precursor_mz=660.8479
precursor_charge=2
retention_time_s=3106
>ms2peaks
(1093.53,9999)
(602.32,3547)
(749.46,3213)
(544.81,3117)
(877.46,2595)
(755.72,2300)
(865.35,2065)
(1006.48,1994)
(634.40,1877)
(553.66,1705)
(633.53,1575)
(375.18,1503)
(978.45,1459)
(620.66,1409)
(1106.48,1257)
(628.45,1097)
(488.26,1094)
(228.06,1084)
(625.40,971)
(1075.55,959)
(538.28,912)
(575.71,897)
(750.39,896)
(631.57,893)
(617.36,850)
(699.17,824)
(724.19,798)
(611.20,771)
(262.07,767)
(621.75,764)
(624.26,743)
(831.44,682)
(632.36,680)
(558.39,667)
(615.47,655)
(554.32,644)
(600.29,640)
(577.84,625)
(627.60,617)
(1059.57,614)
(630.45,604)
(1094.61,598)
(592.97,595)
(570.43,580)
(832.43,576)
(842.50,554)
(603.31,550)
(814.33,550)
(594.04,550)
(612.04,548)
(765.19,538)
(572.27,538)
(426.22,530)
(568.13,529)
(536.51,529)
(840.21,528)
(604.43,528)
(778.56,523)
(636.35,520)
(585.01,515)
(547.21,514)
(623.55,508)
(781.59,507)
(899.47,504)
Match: VQSEQFNLLSR 0.99
Formula: C57H93N17O19
Calculated mass: 1319.6834 Da
Precursor error: -1.6 ppm
Matched intensity: 45%
Bond coverage: 8 of 10
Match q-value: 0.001
Residues the ladder does not order: V1-Q2, S10-R11
Ions assigned: b2 228.06 | y2 262.07 | y3 375.18 | b4-18 426.22 | y4 488.26 | y9-18^2 538.28 | y9^2 547.21 | b5-18 554.32 | b5 572.27 | y5 602.32 | y5 M+1 603.31 | y6 749.46 | y6 M+1 750.39 | y7 877.46 | y8 1006.48 | b9 1059.57 | y9-18 1075.55 | y9 1093.53 | y9 M+1 1094.61

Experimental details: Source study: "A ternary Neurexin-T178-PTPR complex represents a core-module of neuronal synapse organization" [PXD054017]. Organisms in this study: Mus musculus and Rattus norvegicus. Experimental condition: material: brain membrane fraction; treatment: affinity purification with anti-NXPH1; method: Orbitrap Elite, CID top10. The proteins had been digested by trypsin. Fragmentation = CID. Expect fragment mass errors of up to 0.5 m/z.